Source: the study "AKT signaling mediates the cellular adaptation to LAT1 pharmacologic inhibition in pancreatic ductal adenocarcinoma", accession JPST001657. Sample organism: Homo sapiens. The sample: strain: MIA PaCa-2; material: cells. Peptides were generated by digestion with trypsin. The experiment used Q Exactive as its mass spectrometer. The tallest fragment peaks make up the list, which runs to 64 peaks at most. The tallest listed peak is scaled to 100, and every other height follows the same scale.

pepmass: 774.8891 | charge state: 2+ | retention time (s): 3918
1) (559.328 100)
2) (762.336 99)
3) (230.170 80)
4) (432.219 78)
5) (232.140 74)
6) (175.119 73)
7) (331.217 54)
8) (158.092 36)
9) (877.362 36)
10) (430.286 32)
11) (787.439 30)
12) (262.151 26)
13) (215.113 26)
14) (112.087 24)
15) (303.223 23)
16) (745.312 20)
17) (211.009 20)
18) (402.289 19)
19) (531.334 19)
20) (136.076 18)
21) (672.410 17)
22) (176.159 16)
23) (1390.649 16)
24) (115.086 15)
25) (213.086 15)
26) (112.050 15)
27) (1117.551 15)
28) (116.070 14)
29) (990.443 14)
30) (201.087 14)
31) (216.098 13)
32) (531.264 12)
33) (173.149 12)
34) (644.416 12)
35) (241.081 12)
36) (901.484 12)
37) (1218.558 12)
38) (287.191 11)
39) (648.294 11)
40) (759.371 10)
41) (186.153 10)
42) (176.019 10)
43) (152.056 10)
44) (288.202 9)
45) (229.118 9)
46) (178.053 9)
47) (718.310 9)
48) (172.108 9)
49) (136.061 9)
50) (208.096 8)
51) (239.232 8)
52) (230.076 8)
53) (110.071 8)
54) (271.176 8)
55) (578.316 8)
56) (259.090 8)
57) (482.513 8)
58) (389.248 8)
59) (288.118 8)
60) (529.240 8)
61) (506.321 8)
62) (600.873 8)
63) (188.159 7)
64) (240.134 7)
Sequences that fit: {"(tmt)-TVEIN(deam)NTDAEGR": "99%"}
Formula: C60[13C]4H106N17[15N]O26; Error: +0.4 ppm; Share of listed intensity explained: 72%; Bond coverage: 9 of 11; Protein: Probable aminopeptidase NPEPL1 (NPEPL1, Q8NDH3); Position in protein: 335-346; Organism: Homo sapiens; Neutral mass: 1547.764 Da; Order not shown by the fragments: T7-D8, A9-E10
Explained peaks:
m/z 112.087: R-NH3 immonium
m/z 158.092: y1-NH3+
m/z 175.119: y1+
m/z 201.087: int(AE)
m/z 215.113: y2-NH3+
m/z 216.098: int(NT)
m/z 229.118: int(VE)
m/z 230.076: int(N(deam)N)
m/z 230.170: intact tag
m/z 232.140: y2+
m/z 288.118: int(TDA)
m/z 303.223: a1+
m/z 331.217: b1+
m/z 402.289: a2+
m/z 430.286: b2+
m/z 432.219: y4+
m/z 529.240: y5-H2O+
m/z 531.334: a3+
m/z 559.328: b3+
m/z 644.416: a4+
m/z 648.294: y6+
m/z 672.410: b4+
m/z 745.312: y7-NH3+
m/z 762.336: y7+
m/z 787.439: b5+
m/z 877.362: y8+
m/z 901.484: b6+
m/z 990.443: y9+
m/z 1117.551: b8+
m/z 1218.558: y11+